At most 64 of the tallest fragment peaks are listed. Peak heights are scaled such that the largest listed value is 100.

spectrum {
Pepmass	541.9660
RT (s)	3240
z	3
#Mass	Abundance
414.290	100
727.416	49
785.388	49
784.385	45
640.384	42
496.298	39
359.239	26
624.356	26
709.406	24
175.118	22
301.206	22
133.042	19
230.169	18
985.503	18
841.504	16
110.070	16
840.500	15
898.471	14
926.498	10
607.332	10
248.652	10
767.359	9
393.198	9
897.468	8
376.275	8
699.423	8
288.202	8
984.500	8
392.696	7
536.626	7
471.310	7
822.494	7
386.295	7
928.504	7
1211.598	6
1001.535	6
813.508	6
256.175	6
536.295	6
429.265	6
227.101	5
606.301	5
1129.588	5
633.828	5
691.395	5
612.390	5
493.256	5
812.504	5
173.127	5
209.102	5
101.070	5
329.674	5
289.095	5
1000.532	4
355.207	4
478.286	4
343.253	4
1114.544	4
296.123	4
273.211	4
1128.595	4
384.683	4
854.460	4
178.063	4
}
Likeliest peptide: (tmt)-ALPESLC(cam)QHALR (prob. 99%)
Modifications: a TMT 6/10/11-plex tag on the N-terminus and carbamidomethylation on C7
Monoisotopic mass: 1622.8766 Da
Precursor mass error: -0.2 ppm
Explained intensity: 71%
Cleavages seen: 10 of 11
From protein: Dimethylargininase (DDAH1, A0ABI7YPM5)
Species: Felis catus
Precursor neutral mass: 1622.876 Da
Order not shown by the fragments: P3-E4
Fragment assignments: 101.070 -> imm(Q), 110.070 -> imm(H), 133.042 -> imm(C(cam)), 175.118 -> y1, 209.102 -> int. HA, 227.101 -> int. PE, 230.169 -> intact tag, 248.652 -> y4^2+, 273.211 -> a1, 288.202 -> y2, 289.095 -> int. C(cam)Q, 301.206 -> b1, 359.239 -> y3, 386.295 -> a2, 392.696 -> y6^2+, 414.290 -> b2, 478.286 -> y4-H2O, 496.298 -> y4, 607.332 -> y5-NH3, 612.390 -> a4, 624.356 -> y5, 640.384 -> b4, 699.423 -> a5, 709.406 -> b5-H2O, 727.416 -> b5, 767.359 -> y6-NH3, 784.385 -> y6, 812.504 -> a6, 822.494 -> b6-H2O, 840.500 -> b6, 897.468 -> y7, 984.500 -> y8, 1000.532 -> b7, 1128.595 -> b8

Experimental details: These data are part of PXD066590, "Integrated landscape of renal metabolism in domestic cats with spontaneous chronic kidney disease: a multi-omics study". The specimen is from Felis catus. The sample: material: kidney cortex. For digestion, trypsin was used. The data come from Orbitrap Fusion Lumos.